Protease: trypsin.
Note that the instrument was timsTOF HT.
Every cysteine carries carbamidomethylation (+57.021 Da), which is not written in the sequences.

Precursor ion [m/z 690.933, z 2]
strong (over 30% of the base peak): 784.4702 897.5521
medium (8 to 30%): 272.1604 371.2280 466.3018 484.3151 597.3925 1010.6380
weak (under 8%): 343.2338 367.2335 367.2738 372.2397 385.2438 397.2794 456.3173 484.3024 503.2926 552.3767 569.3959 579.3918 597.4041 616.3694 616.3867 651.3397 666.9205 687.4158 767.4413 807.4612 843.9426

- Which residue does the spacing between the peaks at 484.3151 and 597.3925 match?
  The gap is 113.0774, which matches leucine or isoleucine (L/I), residue mass 113.0841.

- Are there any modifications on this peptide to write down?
  None.

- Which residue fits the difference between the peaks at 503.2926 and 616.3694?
  Peak-to-peak difference 113.0768; matches leucine or isoleucine (L/I), residue mass 113.0841.

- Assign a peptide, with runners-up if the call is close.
  SLAVLLPALGVTAR (confidence 99%)

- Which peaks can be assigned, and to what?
  b3	272.1604
a4	343.2338
b4	371.2280
internal-LAVL	397.2794
a5	456.3173
b5-18	466.3018
b5	484.3151
y5	503.2926
b6-18	579.3918
b6	597.3925
y6	616.3694
y7	687.4158
y8-17	767.4413
y8	784.4702
y9	897.5521
y10	1010.6380

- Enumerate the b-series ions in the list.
  b3, b4, b5 and b6.